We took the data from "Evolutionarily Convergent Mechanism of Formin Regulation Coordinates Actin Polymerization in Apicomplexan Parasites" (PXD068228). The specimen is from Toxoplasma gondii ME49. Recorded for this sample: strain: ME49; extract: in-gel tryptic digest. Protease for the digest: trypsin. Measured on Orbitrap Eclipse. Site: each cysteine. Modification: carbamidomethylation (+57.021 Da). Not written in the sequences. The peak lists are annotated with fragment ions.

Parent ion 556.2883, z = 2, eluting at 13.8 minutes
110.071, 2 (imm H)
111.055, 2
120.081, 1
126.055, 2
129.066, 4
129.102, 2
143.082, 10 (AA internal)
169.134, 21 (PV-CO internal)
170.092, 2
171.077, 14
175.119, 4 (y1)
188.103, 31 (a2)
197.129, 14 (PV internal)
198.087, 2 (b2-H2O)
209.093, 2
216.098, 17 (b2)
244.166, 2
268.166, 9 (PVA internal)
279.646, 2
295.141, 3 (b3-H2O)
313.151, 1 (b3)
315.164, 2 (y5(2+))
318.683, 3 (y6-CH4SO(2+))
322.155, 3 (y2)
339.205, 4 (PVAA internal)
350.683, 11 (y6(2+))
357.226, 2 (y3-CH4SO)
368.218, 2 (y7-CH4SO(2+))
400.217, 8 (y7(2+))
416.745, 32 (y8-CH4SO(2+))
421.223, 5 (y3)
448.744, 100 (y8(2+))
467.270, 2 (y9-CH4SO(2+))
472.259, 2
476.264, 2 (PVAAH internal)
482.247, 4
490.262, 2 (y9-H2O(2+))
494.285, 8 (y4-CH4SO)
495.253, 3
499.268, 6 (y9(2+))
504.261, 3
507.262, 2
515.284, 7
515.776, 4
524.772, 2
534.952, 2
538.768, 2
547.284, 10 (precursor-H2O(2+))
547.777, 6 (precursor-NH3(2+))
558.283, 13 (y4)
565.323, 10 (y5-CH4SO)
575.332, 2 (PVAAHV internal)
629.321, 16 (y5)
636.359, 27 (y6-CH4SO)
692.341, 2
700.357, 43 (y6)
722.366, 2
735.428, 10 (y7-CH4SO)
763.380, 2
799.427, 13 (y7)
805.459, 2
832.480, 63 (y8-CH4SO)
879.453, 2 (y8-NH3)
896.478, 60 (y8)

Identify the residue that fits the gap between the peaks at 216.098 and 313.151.
A difference of 97.053 is observed; it matches proline (P), residue mass 97.053.

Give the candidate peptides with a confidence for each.
NTPVAAHVM[Oxidation]R [99%]

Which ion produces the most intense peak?
At m/z 448.744 the ion is y8(2+), which denotes the last 8 residues (PVAAHVMR), charge 2+.

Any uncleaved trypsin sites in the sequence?
Missed cleavages: none.

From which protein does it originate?
Transmembrane protein (TGME49_299780, S8G1N9), residues 291 to 300.

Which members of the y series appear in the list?
y1, y2, y3, y4, y5, y6, y7, y8 and y9.